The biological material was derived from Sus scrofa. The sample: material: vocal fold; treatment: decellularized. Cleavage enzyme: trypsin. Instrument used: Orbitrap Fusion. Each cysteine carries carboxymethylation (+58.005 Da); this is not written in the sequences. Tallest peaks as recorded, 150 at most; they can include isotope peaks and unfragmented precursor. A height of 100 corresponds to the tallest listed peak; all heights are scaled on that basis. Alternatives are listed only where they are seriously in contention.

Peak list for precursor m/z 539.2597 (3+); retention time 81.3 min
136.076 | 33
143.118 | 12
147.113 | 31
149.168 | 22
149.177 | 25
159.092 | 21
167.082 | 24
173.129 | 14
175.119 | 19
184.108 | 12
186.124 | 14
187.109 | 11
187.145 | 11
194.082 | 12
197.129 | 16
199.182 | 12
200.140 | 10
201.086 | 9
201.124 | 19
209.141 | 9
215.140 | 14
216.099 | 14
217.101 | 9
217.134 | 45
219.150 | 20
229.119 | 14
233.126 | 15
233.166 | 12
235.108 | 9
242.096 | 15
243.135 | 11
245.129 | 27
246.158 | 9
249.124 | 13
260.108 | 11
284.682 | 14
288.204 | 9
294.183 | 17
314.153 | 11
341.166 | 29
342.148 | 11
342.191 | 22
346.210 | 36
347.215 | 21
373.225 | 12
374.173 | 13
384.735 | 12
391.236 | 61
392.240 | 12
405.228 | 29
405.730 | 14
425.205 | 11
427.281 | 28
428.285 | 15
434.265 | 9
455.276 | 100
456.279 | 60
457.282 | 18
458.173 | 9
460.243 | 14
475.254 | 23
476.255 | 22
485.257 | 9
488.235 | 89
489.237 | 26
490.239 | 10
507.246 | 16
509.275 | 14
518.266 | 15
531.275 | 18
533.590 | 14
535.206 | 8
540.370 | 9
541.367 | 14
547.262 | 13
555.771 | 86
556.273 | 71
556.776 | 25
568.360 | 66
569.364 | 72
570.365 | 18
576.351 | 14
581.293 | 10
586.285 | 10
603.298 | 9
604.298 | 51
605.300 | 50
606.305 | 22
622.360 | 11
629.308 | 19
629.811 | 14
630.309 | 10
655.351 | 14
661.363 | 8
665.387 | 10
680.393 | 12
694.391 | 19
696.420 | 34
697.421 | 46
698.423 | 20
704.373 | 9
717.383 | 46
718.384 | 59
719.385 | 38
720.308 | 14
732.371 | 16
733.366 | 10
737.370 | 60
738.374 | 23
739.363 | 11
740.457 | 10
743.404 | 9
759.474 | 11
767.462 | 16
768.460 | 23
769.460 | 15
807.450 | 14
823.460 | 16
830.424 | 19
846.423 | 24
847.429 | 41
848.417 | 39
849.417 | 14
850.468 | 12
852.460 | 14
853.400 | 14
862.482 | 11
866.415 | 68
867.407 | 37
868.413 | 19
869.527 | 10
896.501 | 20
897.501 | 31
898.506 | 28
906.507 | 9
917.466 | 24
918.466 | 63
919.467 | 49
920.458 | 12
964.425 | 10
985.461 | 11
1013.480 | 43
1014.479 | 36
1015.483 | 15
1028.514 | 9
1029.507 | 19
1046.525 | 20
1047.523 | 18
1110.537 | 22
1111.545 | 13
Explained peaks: {"147.113": "y1 +K", "294.183": "y2 +F", "391.236": "y3 +P", "576.351": "y5 +GK", "737.370": "y6 +C", "866.415": "y7 +E", "1013.480": "y8 +F", "507.246": "y8++", "1110.537": "y9 +P", "555.771": "y9++", "629.308": "y10++ +F", "260.108": "b2 +QM", "603.298": "b5 +VFP", "373.225": "y3-H2O", "547.262": "y9-NH3++", "242.096": "b2-H2O", "341.166": "b3-H2O", "342.148": "b3-NH3", "488.235": "b4-H2O", "533.590": "parent-NH3+++", "374.173": "internal PFE", "720.308": "internal PFECGK", "392.240": "y3 isotope", "489.237": "b4-H2O isotope", "490.239": "b4-H2O 2nd isotope", "556.273": "y9++ isotope", "556.776": "y9++ 2nd isotope", "629.811": "y10++ isotope", "630.309": "y10++ 2nd isotope", "738.374": "y6 isotope", "1014.479": "y8 isotope", "1015.483": "y8 2nd isotope", "1111.545": "y9 isotope"}
Candidate: QMVFPFECGKPFK, probability 99%
Chemical formula: C76H110N16O19S2
Calculated mass: 1614.7575 Da
Observed mass: 1614.757 Da
Order not fixed by the main ion series: Q1-M2, G9-K10